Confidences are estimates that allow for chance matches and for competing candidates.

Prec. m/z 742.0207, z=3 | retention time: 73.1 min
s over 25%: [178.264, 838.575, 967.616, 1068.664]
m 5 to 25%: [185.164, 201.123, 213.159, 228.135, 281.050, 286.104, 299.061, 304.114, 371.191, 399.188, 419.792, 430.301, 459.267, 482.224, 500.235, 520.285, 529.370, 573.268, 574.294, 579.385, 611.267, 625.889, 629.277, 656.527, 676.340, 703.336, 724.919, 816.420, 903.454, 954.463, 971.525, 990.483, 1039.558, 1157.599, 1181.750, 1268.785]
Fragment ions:
* 459.267 = y4
* 574.294 = y5
* 703.336 = y6
* 816.420 = y7
* 903.454 = y8
* 990.483 = y9
* 676.340 = b7
Hits:
1. LGFPGGFVDTQDSSLEDGLNR	good
Molecular formula: C96H146N26O35; Theoretical neutral mass: 2223.0444 Da; Error: -1.9 ppm; Source protein: U8 snoRNA-decapping enzyme (NUDT16, A0A096MTN4); Residues: 55-75
Probable co-eluting peptide: ESSLTEPVIVGLLK, 2+, precursor 742.93. Ions: b3 304.114, y4 430.301, y5 529.370, y8 838.575, y9 967.616, y10 1068.664, y11 1181.750, y12 1268.785

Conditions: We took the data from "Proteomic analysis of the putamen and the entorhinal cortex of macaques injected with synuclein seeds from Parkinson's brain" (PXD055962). The sample: organism: Papio (baboon). Digestion was done with trypsin. Fragment spectra were generated by HCD and measured on Orbitrap Fusion Lumos.